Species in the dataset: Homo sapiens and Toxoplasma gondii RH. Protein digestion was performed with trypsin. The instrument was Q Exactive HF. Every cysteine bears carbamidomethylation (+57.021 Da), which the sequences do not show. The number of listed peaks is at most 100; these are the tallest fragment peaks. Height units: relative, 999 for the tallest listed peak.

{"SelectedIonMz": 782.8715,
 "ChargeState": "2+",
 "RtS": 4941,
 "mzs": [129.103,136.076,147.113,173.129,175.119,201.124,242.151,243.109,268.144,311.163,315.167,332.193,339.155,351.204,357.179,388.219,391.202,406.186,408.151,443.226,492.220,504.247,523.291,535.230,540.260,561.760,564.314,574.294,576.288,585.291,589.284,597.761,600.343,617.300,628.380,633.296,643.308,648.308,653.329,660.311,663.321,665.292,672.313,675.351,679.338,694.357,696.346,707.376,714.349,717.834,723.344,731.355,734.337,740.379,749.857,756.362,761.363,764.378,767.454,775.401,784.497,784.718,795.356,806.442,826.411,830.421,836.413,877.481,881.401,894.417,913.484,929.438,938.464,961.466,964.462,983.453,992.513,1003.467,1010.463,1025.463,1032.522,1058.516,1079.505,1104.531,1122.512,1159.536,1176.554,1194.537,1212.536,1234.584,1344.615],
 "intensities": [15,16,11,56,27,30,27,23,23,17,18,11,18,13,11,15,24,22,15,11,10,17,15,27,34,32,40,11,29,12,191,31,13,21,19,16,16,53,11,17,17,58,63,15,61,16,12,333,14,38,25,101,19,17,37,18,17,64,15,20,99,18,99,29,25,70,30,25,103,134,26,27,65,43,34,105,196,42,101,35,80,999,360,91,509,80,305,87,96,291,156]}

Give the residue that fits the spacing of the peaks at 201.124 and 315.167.
The observed gap, 114.043, agrees with the residue mass of asparagine (N), 114.043.

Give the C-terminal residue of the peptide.
Arginine, symbol R.

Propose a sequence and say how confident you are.
SINQPMVM(+15.99)LEACR [0.99]

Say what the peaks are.
175.119 = y1, 406.186 = y3, 535.230 = y4, 795.356 = y6, 894.417 = y7, 1025.463 = y8, 1122.512 = y9, 561.760 = y9²⁺, 201.124 = b2, 315.167 = b3, 443.226 = b4, 731.355 = y6-CH4SO, 830.421 = y7-CH4SO, 961.466 = y8-CH4SO, 1058.516 = y9-CH4SO, 173.129 = a2
Probably co-isolated: TVQGPPTSDDIFER [z=2] - 564.314 = y4, 679.338 = y5, 881.401 = y7, 1079.505 = y9, 1176.554 = y10